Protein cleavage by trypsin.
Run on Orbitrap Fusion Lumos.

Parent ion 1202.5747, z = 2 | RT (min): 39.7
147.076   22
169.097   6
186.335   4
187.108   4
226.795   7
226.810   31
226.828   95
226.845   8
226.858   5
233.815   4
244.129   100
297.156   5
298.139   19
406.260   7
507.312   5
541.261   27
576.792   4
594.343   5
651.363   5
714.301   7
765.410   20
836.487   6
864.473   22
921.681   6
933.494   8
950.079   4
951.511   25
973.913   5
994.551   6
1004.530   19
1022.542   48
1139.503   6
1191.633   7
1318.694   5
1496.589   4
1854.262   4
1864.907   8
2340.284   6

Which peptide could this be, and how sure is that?
(+304.21)-TTSGNVSAPAQSSQDGAPAEPQ
Match probability: 0.98

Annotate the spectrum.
{"147.076": "y1", "244.129": "y2", "541.261": "y5", "406.260": "b1", "507.312": "b2", "594.343": "b3", "651.363": "b4", "765.410": "b5", "864.473": "b6", "951.511": "b7", "1022.542": "b8", "1318.694": "b11", "933.494": "b7-H2O", "1004.530": "b8-H2O", "994.551": "a8", "169.097": "int AP", "187.108": "int VS", "297.156": "int PAQ", "298.139": "int PAE"}

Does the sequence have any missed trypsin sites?
No missed cleavages.